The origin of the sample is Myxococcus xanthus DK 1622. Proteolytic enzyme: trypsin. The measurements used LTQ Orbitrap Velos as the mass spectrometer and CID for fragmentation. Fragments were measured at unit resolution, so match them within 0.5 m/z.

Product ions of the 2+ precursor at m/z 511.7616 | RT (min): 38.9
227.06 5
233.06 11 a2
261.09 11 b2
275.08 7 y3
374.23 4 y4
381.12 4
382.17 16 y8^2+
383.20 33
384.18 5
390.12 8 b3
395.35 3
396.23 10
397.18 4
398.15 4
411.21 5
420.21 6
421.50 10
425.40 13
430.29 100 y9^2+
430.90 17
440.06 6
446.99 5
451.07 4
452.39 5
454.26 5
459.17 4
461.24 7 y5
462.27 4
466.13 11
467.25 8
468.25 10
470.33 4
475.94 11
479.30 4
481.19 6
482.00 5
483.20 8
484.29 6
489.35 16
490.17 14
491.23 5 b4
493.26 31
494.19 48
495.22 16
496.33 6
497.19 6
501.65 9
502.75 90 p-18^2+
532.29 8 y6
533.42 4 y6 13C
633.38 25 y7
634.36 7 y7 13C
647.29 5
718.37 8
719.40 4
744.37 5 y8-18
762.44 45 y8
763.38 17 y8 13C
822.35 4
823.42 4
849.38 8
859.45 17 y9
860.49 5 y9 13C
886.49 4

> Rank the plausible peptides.
YPETASVAGK
Confidence: very strong
Also possible: none close